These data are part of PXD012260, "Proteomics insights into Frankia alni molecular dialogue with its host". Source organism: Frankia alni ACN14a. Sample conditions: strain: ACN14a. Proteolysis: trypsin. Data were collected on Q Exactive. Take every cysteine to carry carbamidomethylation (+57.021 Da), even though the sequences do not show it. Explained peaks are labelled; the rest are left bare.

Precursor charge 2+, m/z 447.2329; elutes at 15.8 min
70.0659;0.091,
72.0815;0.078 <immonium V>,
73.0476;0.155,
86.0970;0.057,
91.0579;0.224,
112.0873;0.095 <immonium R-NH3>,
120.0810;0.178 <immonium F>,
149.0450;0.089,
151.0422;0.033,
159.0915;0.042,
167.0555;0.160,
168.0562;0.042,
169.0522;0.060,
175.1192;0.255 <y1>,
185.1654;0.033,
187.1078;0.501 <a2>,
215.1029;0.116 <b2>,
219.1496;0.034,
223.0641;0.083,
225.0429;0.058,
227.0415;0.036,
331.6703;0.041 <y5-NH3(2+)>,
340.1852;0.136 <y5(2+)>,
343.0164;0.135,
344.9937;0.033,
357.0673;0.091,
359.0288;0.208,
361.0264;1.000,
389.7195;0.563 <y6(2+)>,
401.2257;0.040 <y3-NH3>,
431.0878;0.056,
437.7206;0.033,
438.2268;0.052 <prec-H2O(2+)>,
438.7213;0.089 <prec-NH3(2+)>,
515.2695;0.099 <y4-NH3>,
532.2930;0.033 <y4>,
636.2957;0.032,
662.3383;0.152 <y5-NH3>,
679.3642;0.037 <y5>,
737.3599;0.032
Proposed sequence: DVFNSRR, probability 98%
Mods: none
Chemical formula: C37H60N14O12
Calculated mass: 892.4515 Da
Matched intensity: 47%
Bonds covered: 4 of 6
From protein: Halogenase (FRAAL4634, Q0RGW0)
Species: Frankia alni